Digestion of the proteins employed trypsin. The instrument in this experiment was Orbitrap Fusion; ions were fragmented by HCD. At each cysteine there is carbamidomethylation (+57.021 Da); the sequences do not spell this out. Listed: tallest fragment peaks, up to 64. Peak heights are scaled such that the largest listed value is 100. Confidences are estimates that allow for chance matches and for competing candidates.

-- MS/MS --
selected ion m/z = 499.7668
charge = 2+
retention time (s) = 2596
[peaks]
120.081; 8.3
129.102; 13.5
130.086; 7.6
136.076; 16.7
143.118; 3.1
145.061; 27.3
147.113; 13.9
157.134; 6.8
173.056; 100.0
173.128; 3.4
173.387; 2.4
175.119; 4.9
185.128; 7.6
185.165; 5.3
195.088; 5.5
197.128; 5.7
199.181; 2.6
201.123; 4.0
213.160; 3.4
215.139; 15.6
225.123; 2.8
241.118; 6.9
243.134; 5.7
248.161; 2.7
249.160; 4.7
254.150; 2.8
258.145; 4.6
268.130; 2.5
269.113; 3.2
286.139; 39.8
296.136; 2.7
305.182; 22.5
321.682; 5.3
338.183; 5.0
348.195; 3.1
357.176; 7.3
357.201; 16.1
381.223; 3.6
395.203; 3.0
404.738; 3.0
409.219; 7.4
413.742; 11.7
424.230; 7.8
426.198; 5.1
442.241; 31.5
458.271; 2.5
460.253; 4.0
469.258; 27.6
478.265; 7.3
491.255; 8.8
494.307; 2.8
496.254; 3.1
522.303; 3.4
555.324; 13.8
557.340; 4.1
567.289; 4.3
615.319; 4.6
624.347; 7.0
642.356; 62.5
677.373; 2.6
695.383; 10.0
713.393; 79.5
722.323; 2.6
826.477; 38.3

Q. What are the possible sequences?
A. [+43.0058]-ELASLHGTK (90%)

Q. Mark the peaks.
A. 129.102 = y1-H2O; 130.086 = y1-NH3; 145.061 = a1; 147.113 = y1; 157.134 = int(LA-CO); 173.056 = b1; 173.128 = int(SL-CO); 185.128 = int(LA); 195.088 = int(HG); 201.123 = int(SL); 248.161 = y2; 258.145 = a2; 268.130 = b2-H2O; 286.139 = b2; 296.136 = int(HGT); 305.182 = y3; 321.682 = y6(2+); 338.183 = int(SLH); 348.195 = y7-H2O(2+); 357.176 = b3; 357.201 = y7(2+); 395.203 = int(SLHG); 404.738 = y8-H2O(2+); 409.219 = int(ASLH); 413.742 = y8(2+); 424.230 = y4-H2O; 426.198 = b4-H2O; 442.241 = y4; 491.255 = parent-NH3(2+); 555.324 = y5; 624.347 = y6-H2O; 642.356 = y6; 695.383 = y7-H2O; 713.393 = y7; 826.477 = y8

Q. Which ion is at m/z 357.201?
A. It is y7(2+) at m/z 357.201: the last 7 residues (ASLHGTK), charge 2+.